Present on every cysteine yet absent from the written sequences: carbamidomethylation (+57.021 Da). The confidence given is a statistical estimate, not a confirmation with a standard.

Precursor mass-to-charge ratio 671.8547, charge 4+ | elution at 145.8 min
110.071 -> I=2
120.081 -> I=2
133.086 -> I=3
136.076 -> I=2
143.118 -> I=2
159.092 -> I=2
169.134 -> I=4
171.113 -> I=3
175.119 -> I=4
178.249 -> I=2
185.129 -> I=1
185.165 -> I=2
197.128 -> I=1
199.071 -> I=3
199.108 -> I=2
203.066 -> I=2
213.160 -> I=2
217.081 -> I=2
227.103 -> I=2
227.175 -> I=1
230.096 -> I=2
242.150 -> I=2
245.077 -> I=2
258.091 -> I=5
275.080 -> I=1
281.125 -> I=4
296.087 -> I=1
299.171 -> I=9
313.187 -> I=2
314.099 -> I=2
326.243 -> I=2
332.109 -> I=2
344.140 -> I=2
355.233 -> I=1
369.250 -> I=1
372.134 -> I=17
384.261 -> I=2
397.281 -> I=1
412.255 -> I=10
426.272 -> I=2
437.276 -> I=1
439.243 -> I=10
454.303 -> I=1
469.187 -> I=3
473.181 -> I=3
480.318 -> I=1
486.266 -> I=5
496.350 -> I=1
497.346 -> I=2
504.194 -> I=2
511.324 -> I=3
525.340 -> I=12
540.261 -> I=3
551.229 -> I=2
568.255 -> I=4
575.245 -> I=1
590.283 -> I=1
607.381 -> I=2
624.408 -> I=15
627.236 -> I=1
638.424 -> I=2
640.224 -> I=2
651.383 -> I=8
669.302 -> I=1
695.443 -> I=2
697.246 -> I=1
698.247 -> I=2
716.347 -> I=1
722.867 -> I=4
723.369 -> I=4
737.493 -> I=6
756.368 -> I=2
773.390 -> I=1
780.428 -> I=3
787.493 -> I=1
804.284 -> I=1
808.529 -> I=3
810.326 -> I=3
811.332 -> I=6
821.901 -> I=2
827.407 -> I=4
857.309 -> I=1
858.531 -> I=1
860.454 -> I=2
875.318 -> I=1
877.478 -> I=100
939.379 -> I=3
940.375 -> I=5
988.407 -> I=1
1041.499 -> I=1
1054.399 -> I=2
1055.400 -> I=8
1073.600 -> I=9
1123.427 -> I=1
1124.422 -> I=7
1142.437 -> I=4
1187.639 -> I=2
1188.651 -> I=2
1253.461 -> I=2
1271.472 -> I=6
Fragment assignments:
y(1) 175.119
y(5) 651.383
y(6) 780.428
y(7) 877.478
y(7)++ 439.243
y(9) 1073.600
y(10) 1187.639
y(12)++ 722.867
y(13)++ 773.390
b(2) 171.113
b(3) 299.171
b(4) 412.255
b(5) 525.340
b(6) 624.408
b(7) 737.493
b(8) 808.529
y(3)-NH3 384.261
y(7)-NH3 860.454
b(6)-NH3 607.381
a(2) 143.118
a(5) 497.346
int(PV-CO) 169.134
int(IA) 185.129
int(IV-CO) 185.165
int(PV) 197.128
int(ES-H2O) 199.071
int(TP) 199.108
int(SD) 203.066
int(IV) 213.160
int(ES) 217.081
int(PE) 227.103
int(LI) 227.175
int(PC-CO) 230.096
int(QL) 242.150
int(DE) 245.077
int(PC) 258.091
int(CN) 275.080
int(AQL) 313.187
int(SDE-H2O) 314.099
int(LIV) 326.243
int(SDE) 332.109
int(QLI) 355.233
int(PCN) 372.134
int(IVIA) 397.281
int(AQLI) 426.272
int(QLIV) 454.303
int(PCNP) 469.187
int(TPCN) 473.181
int(PCNPV) 568.255
int(PESYL) 590.283
Imm-Y 136.076
y(12)++ iso1 723.369
y(10) iso1 1188.651
Peptide call: VAQLIVIASDETPCNPVPESYLIR (99%)
Elemental formula: C119H194N30O38S; Calculated mass: 2683.3891 Da; Precursor error: +0.2 ppm; Matched intensity: 72%; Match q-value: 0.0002; Species: Homo sapiens

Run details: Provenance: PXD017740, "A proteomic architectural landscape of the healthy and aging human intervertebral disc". Biological source: Homo sapiens. The sample: material: intervertebral disc; extract: 4M guanidine hydrochloride extract, tryptic peptides; fraction: high pH reversed-phase fraction 2. Protein digestion was performed with trypsin. Which instrument and fragmentation? Orbitrap Fusion Lumos and HCD.